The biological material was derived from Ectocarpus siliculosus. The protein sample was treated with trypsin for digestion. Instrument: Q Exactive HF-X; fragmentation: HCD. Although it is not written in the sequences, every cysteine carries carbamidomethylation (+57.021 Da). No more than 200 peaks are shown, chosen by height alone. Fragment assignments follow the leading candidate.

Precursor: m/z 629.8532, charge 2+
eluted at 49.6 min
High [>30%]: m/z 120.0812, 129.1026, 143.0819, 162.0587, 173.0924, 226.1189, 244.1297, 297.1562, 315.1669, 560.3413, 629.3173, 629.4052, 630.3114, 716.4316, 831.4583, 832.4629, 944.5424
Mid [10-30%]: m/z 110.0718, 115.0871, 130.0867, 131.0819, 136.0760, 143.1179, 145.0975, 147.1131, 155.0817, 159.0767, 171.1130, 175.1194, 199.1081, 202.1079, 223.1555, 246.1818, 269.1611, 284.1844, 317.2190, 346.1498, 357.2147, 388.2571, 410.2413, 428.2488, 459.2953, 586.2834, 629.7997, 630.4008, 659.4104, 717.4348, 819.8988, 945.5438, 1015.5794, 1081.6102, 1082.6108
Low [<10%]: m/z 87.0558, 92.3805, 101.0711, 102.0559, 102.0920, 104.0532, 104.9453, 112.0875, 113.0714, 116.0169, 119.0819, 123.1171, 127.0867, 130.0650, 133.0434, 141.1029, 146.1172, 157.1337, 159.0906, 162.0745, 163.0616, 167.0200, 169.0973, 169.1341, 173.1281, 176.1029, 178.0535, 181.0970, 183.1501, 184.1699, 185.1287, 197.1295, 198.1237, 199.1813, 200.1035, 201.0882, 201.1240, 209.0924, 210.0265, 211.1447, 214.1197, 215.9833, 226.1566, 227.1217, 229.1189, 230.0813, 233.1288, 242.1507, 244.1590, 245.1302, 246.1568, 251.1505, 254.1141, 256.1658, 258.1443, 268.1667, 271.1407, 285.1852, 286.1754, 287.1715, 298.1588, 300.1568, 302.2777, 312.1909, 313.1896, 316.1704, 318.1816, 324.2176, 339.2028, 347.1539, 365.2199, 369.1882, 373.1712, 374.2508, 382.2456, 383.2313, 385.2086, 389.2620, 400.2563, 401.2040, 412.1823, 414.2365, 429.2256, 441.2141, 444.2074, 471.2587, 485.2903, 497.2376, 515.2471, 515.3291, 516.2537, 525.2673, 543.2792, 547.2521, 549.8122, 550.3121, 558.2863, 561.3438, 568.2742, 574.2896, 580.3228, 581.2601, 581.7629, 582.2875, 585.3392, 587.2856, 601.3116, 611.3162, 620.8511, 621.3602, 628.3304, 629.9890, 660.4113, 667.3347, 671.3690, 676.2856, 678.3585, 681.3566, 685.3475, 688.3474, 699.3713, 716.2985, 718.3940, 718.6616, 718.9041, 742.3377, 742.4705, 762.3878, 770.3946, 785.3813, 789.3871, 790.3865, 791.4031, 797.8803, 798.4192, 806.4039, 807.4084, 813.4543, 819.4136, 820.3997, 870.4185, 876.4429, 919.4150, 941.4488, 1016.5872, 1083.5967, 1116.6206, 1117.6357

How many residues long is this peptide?
It contains 14 residues.

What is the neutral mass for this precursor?
Take the m/z, subtract 1.00728, multiply what remains by 2, and you get 1257.692 Da.

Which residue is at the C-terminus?
Lysine, i.e. K.

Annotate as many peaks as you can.
a2+ (115.0871) | y1-H2O+ (129.1026) | y1-NH3+ (130.0867) | b2+ (143.0819) | int AV-CO (143.1179) | int AT-CO (145.0975) | y1+ (147.1131) | int AT-H2O (155.0817) | int AL-CO (157.1337) | int AV (171.1130) | int AT (173.0924) | int VT-CO (173.1281) | int AL (185.1287) | int VT (201.1240) | int AAA (214.1197) | b3-H2O+ (226.1189) | b3-H2O+ isotope (227.1217) | int LD (229.1189) | int AAV (242.1507) | b3+ (244.1297) | b3+ isotope (245.1302) | y2+ (246.1818) | int GVT (258.1443) | int TAL-H2O (268.1667) | int TAL (286.1754) | a4+ (287.1715) | b4-H2O+ (297.1562) | b4-H2O+ isotope (298.1588) | int ALD (300.1568) | int AAAV (313.1896) | b4+ (315.1669) | b4+ isotope (316.1704) | y3+ (317.2190) | int ATAL (357.2147) | int DGVT (373.1712) | int LDGV (385.2086) | y4+ (388.2571) | y4+ isotope (389.2620) | a5+ (400.2563) | int TALD (401.2040) | b5-H2O+ (410.2413) | b5+ (428.2488) | y5+ (459.2953) | b6-H2O+ (525.2673) | b6+ (543.2792) | y12-H2O++ (549.8122) | y12-H2O++ isotope (550.3121) | y6+ (560.3413) | y6+ isotope (561.3438) | b7-H2O+ (582.2875) | precursor-H2O++ (620.8511) | y7+ (659.4104) | y7+ isotope (660.4113) | a8+ (671.3690) | b8-H2O+ (681.3566) | b8+ (699.3713) | y8+ (716.4316) | y8+ isotope (717.4348) | y9-H2O+ (813.4543) | y9+ (831.4583) | y9+ isotope (832.4629) | y10+ (944.5424) | y10+ isotope (945.5438) | y11+ (1015.5794) | y11+ isotope (1016.5872) | y12+ (1116.6206)

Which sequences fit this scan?
* AATALDGVTAAAVK | 0.99

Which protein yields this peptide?
Mitochondrial Processing Peptidase alpha subunit (MPP, D8LCU2), residues 406 to 419.

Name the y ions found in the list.
y1, y2, y3, y4, y5, y6, y7, y8, y9, y10, y11 and y12.

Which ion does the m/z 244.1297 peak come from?
m/z 244.1297 is assigned as b3+, that is, the first 3 residues (AAT), charge 1+.